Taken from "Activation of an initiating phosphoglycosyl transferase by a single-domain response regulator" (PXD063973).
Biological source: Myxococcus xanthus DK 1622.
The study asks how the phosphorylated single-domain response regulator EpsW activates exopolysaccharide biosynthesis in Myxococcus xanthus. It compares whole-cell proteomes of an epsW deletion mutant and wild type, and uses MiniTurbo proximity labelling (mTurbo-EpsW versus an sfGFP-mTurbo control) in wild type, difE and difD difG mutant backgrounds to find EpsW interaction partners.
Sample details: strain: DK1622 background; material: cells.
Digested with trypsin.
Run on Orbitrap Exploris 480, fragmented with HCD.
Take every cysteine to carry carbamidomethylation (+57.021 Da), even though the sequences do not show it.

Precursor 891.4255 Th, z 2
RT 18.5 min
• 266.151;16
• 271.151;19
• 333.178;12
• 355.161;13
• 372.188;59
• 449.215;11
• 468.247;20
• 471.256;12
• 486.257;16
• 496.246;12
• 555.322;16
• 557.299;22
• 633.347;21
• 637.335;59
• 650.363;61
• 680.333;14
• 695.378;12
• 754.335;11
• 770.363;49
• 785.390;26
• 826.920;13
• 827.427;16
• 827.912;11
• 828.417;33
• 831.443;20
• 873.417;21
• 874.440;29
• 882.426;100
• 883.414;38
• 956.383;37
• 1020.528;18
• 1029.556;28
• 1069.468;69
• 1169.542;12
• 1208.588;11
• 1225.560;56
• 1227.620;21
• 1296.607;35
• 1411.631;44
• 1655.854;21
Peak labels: 333.178 is y3 | 496.246 is y4 | 754.335 is y6 | 956.383 is y8 | 1069.468 is y9 | 1225.560 is y11 | 1296.607 is y12 | 1411.631 is y13 | 770.363 is y14^2 | 826.920 is y15^2 | 486.257 is b4 | 557.299 is b5 | 468.247 is b4-H2O | 695.378 is b7-H2O | 882.426 is p-H2O^2 | 372.188 is internal KDAG | 827.427 is y15^2 iso1
Possible identities:
  ELKDAGVLSDEEYN[+0.9840]AK	good
Calculated mass: 1780.8367 Da
Precursor error: -0.1 ppm
Explained intensity: 52%
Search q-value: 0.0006
From protein: Antifreeze protein (MXAN_5582, Q1D0V2)
Location: 326-341
Species: Myxococcus xanthus
Residues whose order the peaks leave open: G6-V7, S9-D10, N14-K16